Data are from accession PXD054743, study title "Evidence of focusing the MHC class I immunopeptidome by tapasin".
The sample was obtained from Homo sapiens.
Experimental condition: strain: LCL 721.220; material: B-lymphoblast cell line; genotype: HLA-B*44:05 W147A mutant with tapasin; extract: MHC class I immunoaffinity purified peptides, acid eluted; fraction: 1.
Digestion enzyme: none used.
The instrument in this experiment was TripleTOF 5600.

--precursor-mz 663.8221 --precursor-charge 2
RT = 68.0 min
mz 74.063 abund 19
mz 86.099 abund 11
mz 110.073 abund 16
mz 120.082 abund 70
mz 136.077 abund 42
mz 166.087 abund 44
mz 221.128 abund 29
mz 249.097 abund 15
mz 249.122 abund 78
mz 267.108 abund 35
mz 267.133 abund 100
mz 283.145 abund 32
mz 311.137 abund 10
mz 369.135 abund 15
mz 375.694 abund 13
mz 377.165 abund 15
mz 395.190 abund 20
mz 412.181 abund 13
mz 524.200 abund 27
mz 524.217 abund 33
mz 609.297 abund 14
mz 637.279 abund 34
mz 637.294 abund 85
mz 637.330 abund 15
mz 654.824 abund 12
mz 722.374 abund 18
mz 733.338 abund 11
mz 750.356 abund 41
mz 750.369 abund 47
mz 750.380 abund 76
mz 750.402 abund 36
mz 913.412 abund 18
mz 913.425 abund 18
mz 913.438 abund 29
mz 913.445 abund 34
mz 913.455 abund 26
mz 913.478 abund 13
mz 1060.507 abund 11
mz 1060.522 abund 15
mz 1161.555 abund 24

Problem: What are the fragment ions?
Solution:
166.087 y1
267.133 y2
1060.522 y8
267.108 b2
637.294 b5
750.380 b6
375.694 b6^2
913.438 b7
1060.507 b8
1161.555 b9
249.122 y2-H2O
249.097 b2-H2O
609.297 a5
654.824 p-H2O^2
283.145 int. YF-CO
311.137 int. YF
110.073 imm(H)
120.082 imm(F)
136.077 imm(Y)

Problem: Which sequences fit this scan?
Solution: HEQELIYFTF
Match confidence: 99%

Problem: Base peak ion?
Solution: Ion y2 is the peak at m/z 267.133: the last 2 residues (TF), charge 1+.

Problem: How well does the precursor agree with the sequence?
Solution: The calculated m/z comes out at 663.8219, for an error of +0.3 ppm.

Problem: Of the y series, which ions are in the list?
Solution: y1, y2 and y8.

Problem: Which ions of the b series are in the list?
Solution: b2, b5, b6, b7, b8 and b9.